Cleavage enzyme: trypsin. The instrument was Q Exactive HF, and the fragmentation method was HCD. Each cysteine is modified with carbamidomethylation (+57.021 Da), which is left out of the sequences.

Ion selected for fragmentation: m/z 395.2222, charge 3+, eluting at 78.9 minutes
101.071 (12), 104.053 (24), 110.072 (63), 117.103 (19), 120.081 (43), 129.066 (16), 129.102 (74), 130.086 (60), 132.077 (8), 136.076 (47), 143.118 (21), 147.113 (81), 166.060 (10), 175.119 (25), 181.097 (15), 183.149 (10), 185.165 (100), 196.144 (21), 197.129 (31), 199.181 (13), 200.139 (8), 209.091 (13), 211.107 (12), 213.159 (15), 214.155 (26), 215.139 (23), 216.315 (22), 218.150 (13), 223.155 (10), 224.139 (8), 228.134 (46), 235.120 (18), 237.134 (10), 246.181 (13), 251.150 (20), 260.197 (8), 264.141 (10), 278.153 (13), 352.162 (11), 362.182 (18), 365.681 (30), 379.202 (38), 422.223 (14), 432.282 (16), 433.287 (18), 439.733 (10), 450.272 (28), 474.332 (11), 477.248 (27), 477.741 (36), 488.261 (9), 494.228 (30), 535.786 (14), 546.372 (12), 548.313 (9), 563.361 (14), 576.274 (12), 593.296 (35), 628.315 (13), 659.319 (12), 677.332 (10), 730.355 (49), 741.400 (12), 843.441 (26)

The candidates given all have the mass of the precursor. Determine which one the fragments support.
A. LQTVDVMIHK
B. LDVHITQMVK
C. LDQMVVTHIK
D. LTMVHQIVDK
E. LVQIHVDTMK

E fits best. Count of matched b and y ions: 2 for A, 3 for B, 3 for C, 3 for D and 11 for E.

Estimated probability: 99%
Fragment matches: 101.07 immonium Q, 104.05 immonium M, 110.07 immonium H, 129.10 y1-18, 130.09 y1-17, 147.11 y1, 181.10 y3-18^2+, 185.17 a2, 200.14 internal VQ-28, 213.16 b2, 223.16 internal IH-28, 228.13 internal VQ, 237.13 internal HV, 251.15 internal IH, 278.15 y2, 352.16 internal HVD, 365.68 y6^2+, 379.20 y3, 422.22 y7^2+, 477.25 y8-18^2+, 477.74 y8-17^2+, 494.23 y4, 535.79 y9^2+, 576.27 y5-17, 593.30 y5, 730.36 y6, 843.44 y7